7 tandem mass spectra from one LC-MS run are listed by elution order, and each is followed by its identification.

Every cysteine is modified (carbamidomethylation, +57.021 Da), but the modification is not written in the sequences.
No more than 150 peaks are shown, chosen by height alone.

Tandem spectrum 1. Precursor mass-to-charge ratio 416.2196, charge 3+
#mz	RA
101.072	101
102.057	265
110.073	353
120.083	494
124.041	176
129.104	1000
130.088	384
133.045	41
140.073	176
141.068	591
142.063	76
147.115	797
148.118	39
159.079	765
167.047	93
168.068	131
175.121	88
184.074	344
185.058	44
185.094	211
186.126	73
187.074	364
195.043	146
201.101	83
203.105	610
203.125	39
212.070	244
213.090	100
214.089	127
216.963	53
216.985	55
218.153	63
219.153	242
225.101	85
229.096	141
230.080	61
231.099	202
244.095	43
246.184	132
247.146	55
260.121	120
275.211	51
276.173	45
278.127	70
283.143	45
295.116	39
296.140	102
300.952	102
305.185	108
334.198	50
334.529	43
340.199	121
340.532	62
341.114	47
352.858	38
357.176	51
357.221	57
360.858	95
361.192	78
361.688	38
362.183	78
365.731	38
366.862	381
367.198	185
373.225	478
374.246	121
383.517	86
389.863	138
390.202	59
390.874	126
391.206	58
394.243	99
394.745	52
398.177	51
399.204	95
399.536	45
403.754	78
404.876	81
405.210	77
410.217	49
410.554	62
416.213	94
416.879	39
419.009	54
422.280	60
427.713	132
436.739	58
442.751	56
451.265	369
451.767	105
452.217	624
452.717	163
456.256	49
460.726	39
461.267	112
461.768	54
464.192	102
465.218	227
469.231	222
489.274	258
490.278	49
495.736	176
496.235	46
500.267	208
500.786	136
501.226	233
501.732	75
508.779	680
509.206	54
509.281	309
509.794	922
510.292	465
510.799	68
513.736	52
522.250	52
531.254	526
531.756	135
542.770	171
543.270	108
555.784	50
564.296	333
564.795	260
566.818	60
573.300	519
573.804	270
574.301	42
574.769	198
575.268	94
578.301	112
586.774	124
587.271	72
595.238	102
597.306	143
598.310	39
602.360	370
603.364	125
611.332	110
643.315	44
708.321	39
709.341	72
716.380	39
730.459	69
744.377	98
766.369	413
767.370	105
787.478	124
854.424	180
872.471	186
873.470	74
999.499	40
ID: TEDNGKLDQVK
Match confidence: 99%
Other contenders: n/a
Calculated monoisotopic mass: 1245.6201 Da; Bonds covered: 10 of 10; Observed mass: 1245.637 Da; Order not shown by the fragments: none
Assigned peaks:
- y1-H2O, 129.104
- y1, 147.115
- y9²⁺, 508.779
- a2, 203.105
- y10²⁺, 573.300
- y1-NH3, 130.088
- y5, 602.360
- y8²⁺, 451.265
- y10-H2O²⁺, 564.296
- y9²⁺ isotope, 509.281
- y10²⁺ isotope, 573.804
- E immonium, 102.057
- y10-H2O²⁺ isotope, 564.795
- y4, 489.274
- y9-NH3²⁺, 500.267
- b2, 231.099
- y2, 246.184
- y5 isotope, 603.364
- y7, 787.478
- y3, 374.246
- y8²⁺ isotope, 451.767
- Q immonium, 101.072
- b2-H2O, 213.090
- y7²⁺, 394.243
- y6, 730.459
- p-H2O³⁺ isotope, 410.554
- y3-NH3, 357.221
- y8-NH3²⁺, 442.751
- y7²⁺ isotope, 394.745
- p-H2O³⁺, 410.217
- y4 isotope, 490.278
- y10²⁺ 2nd isotope, 574.301
- y1 isotope, 148.118
- y6²⁺, 365.731
Probably co-isolated: GEASHGMICSAK [z=3] - b2 187.074, y2 218.153, y3 305.185, y4 465.218, y5 578.301, y7 766.369

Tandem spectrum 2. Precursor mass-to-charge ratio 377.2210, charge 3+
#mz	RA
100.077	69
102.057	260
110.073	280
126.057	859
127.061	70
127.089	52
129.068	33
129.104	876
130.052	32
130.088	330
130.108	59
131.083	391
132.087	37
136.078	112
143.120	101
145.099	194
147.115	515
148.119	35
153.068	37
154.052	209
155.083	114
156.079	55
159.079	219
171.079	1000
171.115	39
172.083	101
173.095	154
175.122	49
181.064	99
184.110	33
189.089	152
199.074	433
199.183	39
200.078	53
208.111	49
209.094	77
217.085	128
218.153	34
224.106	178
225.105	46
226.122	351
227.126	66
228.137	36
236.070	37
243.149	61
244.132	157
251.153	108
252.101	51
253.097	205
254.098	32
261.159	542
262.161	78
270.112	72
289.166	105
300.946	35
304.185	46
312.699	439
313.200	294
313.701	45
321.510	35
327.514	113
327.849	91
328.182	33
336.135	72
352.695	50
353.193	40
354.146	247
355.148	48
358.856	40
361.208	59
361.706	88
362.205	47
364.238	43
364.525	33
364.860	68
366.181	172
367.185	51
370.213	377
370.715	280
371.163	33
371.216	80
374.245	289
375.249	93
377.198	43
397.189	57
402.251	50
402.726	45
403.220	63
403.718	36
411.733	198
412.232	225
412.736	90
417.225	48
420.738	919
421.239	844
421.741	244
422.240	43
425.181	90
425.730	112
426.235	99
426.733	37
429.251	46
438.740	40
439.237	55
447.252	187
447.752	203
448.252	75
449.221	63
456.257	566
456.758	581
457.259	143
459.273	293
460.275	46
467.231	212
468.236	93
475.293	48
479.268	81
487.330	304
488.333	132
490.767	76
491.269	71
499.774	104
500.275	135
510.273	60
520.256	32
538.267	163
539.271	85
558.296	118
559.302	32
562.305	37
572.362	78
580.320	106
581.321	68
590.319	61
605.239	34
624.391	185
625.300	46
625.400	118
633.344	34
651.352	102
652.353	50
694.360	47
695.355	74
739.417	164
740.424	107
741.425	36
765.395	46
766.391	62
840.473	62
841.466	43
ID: KQTAELGLNR
Match confidence: 90%
Other contenders: n/a
Calculated monoisotopic mass: 1128.6251 Da; Bonds covered: 6 of 9; Observed mass: 1128.641 Da; Order not shown by the fragments: K1-A4
Assigned peaks:
- y4, 459.273
- E immonium, 102.057
- b5, 558.296
- y2, 289.166
- y5, 572.362
- y3, 402.251
- y1, 175.122
- b4, 429.251
- y4 isotope, 460.275
- b5 isotope, 559.302
Probably co-isolated: ESATDHLINK [z=3] - y1 147.115, b2 217.085, y2 261.159, y3 374.245, y4 487.330, y5 624.391, y6 739.417, y7 840.473

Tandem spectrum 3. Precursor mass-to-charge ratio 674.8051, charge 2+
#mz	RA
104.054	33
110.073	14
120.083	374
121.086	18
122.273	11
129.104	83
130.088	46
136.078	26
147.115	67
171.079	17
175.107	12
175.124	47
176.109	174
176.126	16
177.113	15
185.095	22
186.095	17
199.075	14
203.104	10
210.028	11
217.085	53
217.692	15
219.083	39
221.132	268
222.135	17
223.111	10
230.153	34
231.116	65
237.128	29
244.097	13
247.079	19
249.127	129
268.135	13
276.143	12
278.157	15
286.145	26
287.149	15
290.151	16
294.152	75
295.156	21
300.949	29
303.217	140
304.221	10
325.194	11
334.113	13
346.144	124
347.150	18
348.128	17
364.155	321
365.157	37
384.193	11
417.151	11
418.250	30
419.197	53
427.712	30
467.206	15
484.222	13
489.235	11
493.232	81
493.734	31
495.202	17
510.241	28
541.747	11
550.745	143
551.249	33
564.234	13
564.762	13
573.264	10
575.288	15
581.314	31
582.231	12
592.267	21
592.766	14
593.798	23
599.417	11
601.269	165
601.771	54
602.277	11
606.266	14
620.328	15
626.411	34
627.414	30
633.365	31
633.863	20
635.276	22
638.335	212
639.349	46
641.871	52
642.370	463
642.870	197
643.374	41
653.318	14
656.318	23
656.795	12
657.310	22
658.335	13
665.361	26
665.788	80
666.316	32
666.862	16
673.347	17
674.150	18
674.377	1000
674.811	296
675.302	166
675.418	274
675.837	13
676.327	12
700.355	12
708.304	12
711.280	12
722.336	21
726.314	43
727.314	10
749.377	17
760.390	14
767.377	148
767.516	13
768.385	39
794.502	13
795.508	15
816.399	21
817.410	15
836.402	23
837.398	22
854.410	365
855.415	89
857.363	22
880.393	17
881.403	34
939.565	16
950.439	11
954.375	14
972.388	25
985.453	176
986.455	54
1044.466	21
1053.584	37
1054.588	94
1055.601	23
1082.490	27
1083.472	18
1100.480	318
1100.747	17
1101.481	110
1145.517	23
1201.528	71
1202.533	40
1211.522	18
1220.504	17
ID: FTDMSEGYDRK
Match confidence: 99%
Other contenders: n/a
Calculated monoisotopic mass: 1347.5765 Da; Bonds covered: 10 of 10; Observed mass: 1347.596 Da; Order not shown by the fragments: none
Assigned peaks:
- F immonium, 120.083
- y7, 854.410
- b3, 364.155
- y9, 1100.480
- a2, 221.132
- y5, 638.335
- y8, 985.453
- y10²⁺, 601.269
- y6, 767.377
- y9²⁺, 550.745
- y2, 303.217
- b2, 249.127
- b3-H2O, 346.144
- y9 isotope, 1101.481
- y7 isotope, 855.415
- y1-H2O, 129.104
- y8²⁺, 493.232
- y10, 1201.528
- y1, 147.115
- b2-H2O, 231.116
- y8 isotope, 986.455
- y10²⁺ isotope, 601.771
- int. TD, 217.085
- y7-NH3²⁺, 419.197
- y1-NH3, 130.088
- y10 isotope, 1202.533
- y6 isotope, 768.385
- int. MS, 219.083
- b3 isotope, 365.157
- y9²⁺ isotope, 551.249
- M immonium, 104.054
- y4, 581.314
- y8²⁺ isotope, 493.734
- y3, 418.250
- y7²⁺, 427.712
- Y immonium, 136.078
- y7-H2O, 836.402
- y7-H2O isotope, 837.398
- y10-H2O²⁺, 592.267
- int. DM, 247.079
- F immonium isotope, 121.086
- b3-H2O isotope, 347.150
- int. TDM, 348.128
- b4, 495.202
- a2 isotope, 222.135
- y5-H2O, 620.328
- y10-H2O²⁺ isotope, 592.766
- int. TD-H2O, 199.075
- y8-H2O²⁺, 484.222
- int. DMS, 334.113
- b5, 582.231
- b6, 711.280
- y10²⁺ 2nd isotope, 602.277
- y6²⁺, 384.193
- y2 isotope, 304.221

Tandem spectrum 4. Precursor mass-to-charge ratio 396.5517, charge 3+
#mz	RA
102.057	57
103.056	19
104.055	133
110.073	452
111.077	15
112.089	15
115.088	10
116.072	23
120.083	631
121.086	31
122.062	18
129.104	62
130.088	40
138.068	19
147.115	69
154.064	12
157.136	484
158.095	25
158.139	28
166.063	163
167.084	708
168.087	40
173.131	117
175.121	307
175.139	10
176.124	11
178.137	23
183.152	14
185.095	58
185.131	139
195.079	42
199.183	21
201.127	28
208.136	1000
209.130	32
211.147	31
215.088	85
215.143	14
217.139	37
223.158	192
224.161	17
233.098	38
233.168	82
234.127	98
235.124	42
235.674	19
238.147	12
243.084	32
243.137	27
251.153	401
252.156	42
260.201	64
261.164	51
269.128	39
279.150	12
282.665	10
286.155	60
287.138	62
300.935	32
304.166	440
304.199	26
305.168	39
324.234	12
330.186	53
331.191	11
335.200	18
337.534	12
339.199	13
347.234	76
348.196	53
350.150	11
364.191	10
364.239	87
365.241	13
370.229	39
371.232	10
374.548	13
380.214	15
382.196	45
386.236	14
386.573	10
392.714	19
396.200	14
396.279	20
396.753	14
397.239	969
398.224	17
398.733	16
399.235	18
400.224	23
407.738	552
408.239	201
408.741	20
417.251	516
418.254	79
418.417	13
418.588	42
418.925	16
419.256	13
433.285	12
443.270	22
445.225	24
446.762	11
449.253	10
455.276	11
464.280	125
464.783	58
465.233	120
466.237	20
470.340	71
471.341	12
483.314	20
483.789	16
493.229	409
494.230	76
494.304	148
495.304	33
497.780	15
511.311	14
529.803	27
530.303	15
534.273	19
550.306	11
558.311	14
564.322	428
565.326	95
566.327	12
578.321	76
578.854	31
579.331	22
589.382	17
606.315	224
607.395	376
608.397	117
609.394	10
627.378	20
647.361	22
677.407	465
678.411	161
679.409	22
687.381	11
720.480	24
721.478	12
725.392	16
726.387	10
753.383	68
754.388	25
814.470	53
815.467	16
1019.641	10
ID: EMIHLFIER
Match confidence: 99%
Other contenders: n/a
Calculated monoisotopic mass: 1186.6169 Da; Bonds covered: 8 of 8; Observed mass: 1186.633 Da; Order not shown by the fragments: none
Assigned peaks:
- F immonium, 120.083
- y6²⁺, 407.738
- y3, 417.251
- y5, 677.407
- H immonium, 110.073
- y2, 304.166
- y4, 564.322
- b4-H2O, 493.229
- int. IH, 251.153
- y1, 175.121
- b5-H2O, 606.315
- y6²⁺ isotope, 408.239
- int. IH-CO, 223.158
- y5 isotope, 678.411
- M immonium, 104.055
- y7²⁺, 464.280
- y4 isotope, 565.326
- int. IHL, 364.239
- int. LF-CO, 233.168
- y3 isotope, 418.254
- b4-H2O isotope, 494.230
- b6-H2O, 753.383
- y2-NH3, 287.138
- y2-H2O, 286.155
- y7²⁺ isotope, 464.783
- a1, 102.057
- y6, 814.470
- int. LF, 261.164
- int. MIH, 382.196
- int. IH isotope, 252.156
- y2 isotope, 305.168
- a2, 233.098
- y3²⁺, 209.130
- b2-H2O, 243.084
- F immonium isotope, 121.086
- y8²⁺, 529.803
- int. IE, 243.137
- b6-H2O isotope, 754.388
- y1-NH3, 158.095
- y3-NH3, 400.224
- y5 2nd isotope, 679.409
- y6²⁺ 2nd isotope, 408.741
- int. IH-CO isotope, 224.161
- int. HLF, 398.224
- y6-H2O²⁺, 398.733
- y6 isotope, 815.467
- y8²⁺ isotope, 530.303
- H immonium isotope, 111.077
- R-NH3 immonium, 112.089
- int. IHLF, 511.311
- int. IE-CO, 215.143
- int. IHL isotope, 365.241
- y4 2nd isotope, 566.327
- y1 isotope, 176.124
- y7-H2O²⁺, 455.276
- y4²⁺, 282.665

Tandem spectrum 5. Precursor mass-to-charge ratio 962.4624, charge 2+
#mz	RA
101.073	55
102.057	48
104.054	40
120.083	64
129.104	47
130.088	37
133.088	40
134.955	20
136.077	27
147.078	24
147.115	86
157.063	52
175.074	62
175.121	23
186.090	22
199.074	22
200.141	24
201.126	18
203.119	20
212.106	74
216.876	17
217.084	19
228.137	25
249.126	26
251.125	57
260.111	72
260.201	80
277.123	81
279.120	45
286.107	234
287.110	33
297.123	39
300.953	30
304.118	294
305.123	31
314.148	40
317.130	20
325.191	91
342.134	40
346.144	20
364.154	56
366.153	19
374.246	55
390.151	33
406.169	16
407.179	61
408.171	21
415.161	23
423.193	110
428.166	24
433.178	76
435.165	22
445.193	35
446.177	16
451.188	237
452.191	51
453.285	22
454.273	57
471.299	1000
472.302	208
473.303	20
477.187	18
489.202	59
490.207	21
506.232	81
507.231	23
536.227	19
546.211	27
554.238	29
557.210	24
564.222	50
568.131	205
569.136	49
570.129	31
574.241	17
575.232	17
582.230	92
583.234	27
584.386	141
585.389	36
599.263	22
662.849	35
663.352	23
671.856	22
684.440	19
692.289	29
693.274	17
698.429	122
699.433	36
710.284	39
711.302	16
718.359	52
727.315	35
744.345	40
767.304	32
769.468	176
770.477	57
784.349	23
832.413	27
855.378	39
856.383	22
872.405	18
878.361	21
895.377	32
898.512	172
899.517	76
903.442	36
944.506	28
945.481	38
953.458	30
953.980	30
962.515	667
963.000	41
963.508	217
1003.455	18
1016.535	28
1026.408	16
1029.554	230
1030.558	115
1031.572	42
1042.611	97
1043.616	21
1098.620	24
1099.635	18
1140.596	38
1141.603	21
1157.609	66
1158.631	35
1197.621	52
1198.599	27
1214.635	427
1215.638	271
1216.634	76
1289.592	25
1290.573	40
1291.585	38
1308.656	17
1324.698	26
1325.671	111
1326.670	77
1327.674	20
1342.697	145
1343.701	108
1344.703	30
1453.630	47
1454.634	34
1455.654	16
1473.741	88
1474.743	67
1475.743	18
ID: SSEFMQGQMEANLPNLK
Match confidence: 99%
Other contenders: n/a
Calculated monoisotopic mass: 1922.8866 Da; Bonds covered: 15 of 16; Observed mass: 1922.910 Da; Order not shown by the fragments: none
Assigned peaks:
- y4, 471.299
- y11, 1214.635
- b3, 304.118
- y11 isotope, 1215.638
- b4, 451.188
- b3-H2O, 286.107
- y9, 1029.554
- y4 isotope, 472.302
- y7, 769.468
- y8, 898.512
- y12, 1342.697
- y5, 584.386
- y6, 698.429
- y9 isotope, 1030.558
- y12-NH3, 1325.671
- a4, 423.193
- y12 isotope, 1343.701
- b5, 582.230
- int. NLP, 325.191
- y13, 1473.741
- y1, 147.115
- int. EF, 277.123
- y2, 260.201
- y12-NH3 isotope, 1326.670
- y11 2nd isotope, 1216.634
- b4-H2O, 433.178
- y8 isotope, 899.517
- int. PN, 212.106
- int. MQ, 260.111
- y13 isotope, 1474.743
- y10, 1157.609
- F immonium, 120.083
- b2, 175.074
- int. FMQ, 407.179
- y4-NH3, 454.273
- int. FM-CO, 251.125
- y7 isotope, 770.477
- int. SEF, 364.154
- y3, 374.246
- Q immonium, 101.073
- b2-H2O, 157.063
- y11-NH3, 1197.621
- b4 isotope, 452.191
- b5-H2O, 564.222
- E immonium, 102.057
- y1-H2O, 129.104
- b13, 1453.630
- int. FM, 279.120
- int. QGQ, 314.148
- M immonium, 104.054
- b6, 710.284
- y10-NH3, 1140.596
- y1-NH3, 130.088
- y5 isotope, 585.389
- y6 isotope, 699.433
- int. MQGQ, 445.193
- y12-H2O²⁺, 662.849
- b13 isotope, 1454.634
- b3-H2O isotope, 287.110
- b8, 895.377
- b3 isotope, 305.123
- p-H2O²⁺, 953.458
- y12 2nd isotope, 1344.703
- a5, 554.238
- b5 isotope, 583.234
- int. EF-CO, 249.126
- y12-H2O, 1324.698
- int. NL, 228.137
- a2, 147.078
- int. NL-CO, 200.141
- y12-H2O²⁺ isotope, 663.352
- y4-H2O, 453.285
- int. SE-H2O, 199.074
- int. QG, 186.090
- y12²⁺, 671.856
- y10-NH3 isotope, 1141.603
- int. SEF-H2O, 346.144
- int. MQG, 317.130
- y4 2nd isotope, 473.303
- y12-NH3 2nd isotope, 1327.674
- int. EFMQ, 536.227
- int. SE, 217.084
- y13 2nd isotope, 1475.743
- b9, 1026.408
- int. GQME, 446.177

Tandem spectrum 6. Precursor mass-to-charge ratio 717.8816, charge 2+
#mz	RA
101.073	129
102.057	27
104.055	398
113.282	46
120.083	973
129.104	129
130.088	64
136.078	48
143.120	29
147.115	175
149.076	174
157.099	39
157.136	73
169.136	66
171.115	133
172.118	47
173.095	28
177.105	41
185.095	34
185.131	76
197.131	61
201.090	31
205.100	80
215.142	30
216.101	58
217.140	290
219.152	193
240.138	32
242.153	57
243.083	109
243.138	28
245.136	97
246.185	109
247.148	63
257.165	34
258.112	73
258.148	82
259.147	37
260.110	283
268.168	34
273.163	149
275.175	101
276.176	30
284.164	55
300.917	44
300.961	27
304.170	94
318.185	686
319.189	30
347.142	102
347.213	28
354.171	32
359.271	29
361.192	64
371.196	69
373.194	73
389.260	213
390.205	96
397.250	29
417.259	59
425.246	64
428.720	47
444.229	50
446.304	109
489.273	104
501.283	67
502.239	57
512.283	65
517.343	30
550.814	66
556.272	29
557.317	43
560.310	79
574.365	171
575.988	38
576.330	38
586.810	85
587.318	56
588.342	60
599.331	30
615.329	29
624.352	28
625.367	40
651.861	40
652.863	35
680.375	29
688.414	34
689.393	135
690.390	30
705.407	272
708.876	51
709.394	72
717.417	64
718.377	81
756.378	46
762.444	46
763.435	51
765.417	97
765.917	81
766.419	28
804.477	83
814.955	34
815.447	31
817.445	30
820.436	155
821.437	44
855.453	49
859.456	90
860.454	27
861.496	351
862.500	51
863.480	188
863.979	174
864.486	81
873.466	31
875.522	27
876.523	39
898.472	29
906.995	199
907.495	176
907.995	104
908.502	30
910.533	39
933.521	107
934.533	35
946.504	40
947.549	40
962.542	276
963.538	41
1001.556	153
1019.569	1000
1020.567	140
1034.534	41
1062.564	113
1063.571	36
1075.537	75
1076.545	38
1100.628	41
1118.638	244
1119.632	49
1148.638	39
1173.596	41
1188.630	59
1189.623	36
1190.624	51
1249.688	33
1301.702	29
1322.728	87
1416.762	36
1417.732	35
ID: MLQELMTVVDQK
Match confidence: 99%
Other contenders: n/a
Calculated monoisotopic mass: 1433.7258 Da; Bonds covered: 10 of 11; Observed mass: 1433.749 Da; Order not shown by the fragments: M1-L2
Assigned peaks:
- M immonium, 104.055
- a2, 217.140
- y1, 147.115
- y7, 820.436
- y6, 689.393
- Q immonium, 101.073
- y1-H2O, 129.104
- y9, 1062.564
- y8, 933.521
- y4, 489.273
- y2, 275.175
- b2, 245.136
- y3, 390.205
- y10-H2O²⁺, 586.810
- y2-NH3, 258.148
- b3, 373.194
- y1-NH3, 130.088
- y5, 588.342
- b4, 502.239
- p-H2O²⁺, 708.876
- y10, 1190.624
- y7 isotope, 821.437
- y10-NH3, 1173.596
- y9 isotope, 1063.571
- y8 isotope, 934.533
- y2-H2O, 257.165
- y6 isotope, 690.390
- y2 isotope, 276.176
- b5, 615.329
- E immonium, 102.057
Probably co-isolated: IGFVGTGVMGASIVK [z=2] - b2 171.115, y2 246.185, b3 318.185, y3 359.271, y4 446.304, y5 517.343, y6 574.365, y7 705.407, y8 804.477, y9 861.496, y10 962.542, y11 1019.569, y12 1118.638, y14 1322.728

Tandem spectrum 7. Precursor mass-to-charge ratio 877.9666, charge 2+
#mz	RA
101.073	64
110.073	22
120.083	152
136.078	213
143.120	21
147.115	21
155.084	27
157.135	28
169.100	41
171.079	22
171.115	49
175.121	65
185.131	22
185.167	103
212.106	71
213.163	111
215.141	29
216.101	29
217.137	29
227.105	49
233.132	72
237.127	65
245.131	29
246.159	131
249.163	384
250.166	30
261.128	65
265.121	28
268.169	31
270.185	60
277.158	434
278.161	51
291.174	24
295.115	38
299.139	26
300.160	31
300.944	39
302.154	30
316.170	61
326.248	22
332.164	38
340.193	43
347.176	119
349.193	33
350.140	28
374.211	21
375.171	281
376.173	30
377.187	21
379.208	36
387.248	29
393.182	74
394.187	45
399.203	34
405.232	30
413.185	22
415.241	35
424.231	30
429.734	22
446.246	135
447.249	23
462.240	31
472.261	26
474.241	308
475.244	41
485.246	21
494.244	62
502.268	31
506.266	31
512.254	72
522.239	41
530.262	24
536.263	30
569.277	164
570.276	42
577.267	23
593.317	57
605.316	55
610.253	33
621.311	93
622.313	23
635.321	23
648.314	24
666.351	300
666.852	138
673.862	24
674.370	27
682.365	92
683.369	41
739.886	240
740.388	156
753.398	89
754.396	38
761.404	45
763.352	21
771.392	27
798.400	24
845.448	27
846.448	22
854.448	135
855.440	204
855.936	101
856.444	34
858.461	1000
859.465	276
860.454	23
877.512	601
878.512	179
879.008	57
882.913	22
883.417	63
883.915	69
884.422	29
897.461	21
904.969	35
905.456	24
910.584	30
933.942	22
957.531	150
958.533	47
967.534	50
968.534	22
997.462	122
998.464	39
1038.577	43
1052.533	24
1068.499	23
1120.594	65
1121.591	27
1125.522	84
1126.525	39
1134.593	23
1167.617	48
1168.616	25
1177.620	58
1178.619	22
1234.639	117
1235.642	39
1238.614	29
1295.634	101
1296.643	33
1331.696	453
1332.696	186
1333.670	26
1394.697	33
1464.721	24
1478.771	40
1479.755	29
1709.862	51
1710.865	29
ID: YIFPGGYVPGVAEMVR
Match confidence: 99%
Other contenders: n/a
Calculated monoisotopic mass: 1753.8862 Da; Bonds covered: 11 of 15; Observed mass: 1753.919 Da; Order not shown by the fragments: Y1-I2, G10-V11, A12-E13, M14-V15
Assigned peaks:
- y8, 858.461
- y13, 1331.696
- b2, 277.158
- a2, 249.163
- int. PGGYV, 474.241
- y13²⁺, 666.351
- int. PGGY, 375.171
- y8 isotope, 859.465
- y14²⁺, 739.886
- Y immonium, 136.078
- y13 isotope, 1332.696
- y14²⁺ isotope, 740.388
- F immonium, 120.083
- y9, 957.531
- y13²⁺ isotope, 666.852
- y12, 1234.639
- int. PGG, 212.106
- y10, 1120.594
- y1, 175.121
- y11, 1177.620
- y5, 605.316
- b2 isotope, 278.161
- int. VA, 171.115
- y9 isotope, 958.533
- y7, 761.404
- int. PGGYV isotope, 475.244
- y14, 1478.771
- y12 isotope, 1235.642
- int. IFPG, 415.241
- int. VAE, 300.160
- y3, 405.232
- int. FPG, 302.154
- b3, 424.231
- a2 isotope, 250.166
- int. PGGY isotope, 376.173
- int. FP-CO, 217.137
- int. FP, 245.131
- int. PG, 155.084
- y10 isotope, 1121.591
- b7, 798.400
- b6, 635.321
- y11 isotope, 1178.619
- y8²⁺, 429.734
- int. GGYV, 377.187
- int. VA-CO, 143.120
- b8, 897.461
Probably co-isolated: TYQLPELPYAYDALTPYIDEETMHLHHDK [z=4] - y1 147.115, b2 265.121, b3 393.182, y3 399.203, b4 506.266, y4 536.263, b7 845.448

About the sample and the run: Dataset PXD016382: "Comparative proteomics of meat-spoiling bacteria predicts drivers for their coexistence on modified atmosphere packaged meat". Sample details: material: bacterial cells; medium: meat simulation medium; time: exponential growth phase. Enzyme: trypsin. Setup: Q Exactive HF-X, HCD.